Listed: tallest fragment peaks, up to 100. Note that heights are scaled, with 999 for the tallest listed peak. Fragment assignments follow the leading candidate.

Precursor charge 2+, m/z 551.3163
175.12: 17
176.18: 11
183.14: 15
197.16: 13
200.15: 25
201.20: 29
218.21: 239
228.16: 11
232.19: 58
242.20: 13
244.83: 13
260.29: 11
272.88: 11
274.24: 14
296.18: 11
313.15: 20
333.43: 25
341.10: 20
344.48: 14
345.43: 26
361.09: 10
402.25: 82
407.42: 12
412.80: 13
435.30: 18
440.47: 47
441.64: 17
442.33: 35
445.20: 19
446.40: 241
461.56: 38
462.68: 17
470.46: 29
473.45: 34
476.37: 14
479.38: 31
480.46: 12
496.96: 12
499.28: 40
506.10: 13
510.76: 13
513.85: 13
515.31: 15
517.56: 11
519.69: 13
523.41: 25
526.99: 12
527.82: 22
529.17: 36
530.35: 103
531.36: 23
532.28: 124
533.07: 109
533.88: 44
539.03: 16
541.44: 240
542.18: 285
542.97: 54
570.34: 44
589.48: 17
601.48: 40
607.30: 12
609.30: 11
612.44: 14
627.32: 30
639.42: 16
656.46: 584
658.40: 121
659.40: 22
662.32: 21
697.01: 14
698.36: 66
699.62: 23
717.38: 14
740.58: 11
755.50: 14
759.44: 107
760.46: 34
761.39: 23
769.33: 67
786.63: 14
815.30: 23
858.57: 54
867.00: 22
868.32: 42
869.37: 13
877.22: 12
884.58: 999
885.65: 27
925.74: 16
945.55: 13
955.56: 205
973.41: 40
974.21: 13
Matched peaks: y2 +AK 218.21; y4 +LD 446.40; y6 +TD 662.32; y9^2 +AIV 473.45; b4 440.47; b5 +T 541.44; b6 +D 656.46; b8 +LD 884.58; b9 +A 955.56; y2-NH3 201.20; b5-H2O 523.41; parent-H2O^2 542.18; b4 iso1 441.64; b8 iso1 885.65
Top hit: RAIVTDLDAK
Assignment confidence: firm
Chemical formula: C47H84N14O16
Theoretical neutral mass: 1100.6190 Da
Precursor mass error: -0.8 ppm
Intensity explained: 57%
Backbone bonds with an ion: 6 of 9
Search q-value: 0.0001

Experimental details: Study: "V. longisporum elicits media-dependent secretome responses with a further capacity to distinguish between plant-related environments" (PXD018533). Source species: Verticillium longisporum. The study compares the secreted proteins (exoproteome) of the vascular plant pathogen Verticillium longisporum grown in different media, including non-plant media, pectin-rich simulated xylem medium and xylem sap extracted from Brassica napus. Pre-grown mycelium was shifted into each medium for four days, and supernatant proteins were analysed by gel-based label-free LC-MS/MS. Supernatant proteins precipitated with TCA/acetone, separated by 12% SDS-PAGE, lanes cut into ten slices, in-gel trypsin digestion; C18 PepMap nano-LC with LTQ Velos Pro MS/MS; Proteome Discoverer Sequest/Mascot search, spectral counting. Experimental condition: strain: Vl43; material: culture supernatant (exoproteome); medium: simulated xylem medium; time: 4 days in test medium after 4 days pre-culture. Proteins were proteolysed with trypsin. Fragmentation: CID; instrument: LTQ Orbitrap Velos. Fragment m/z values are accurate only to about 0.5.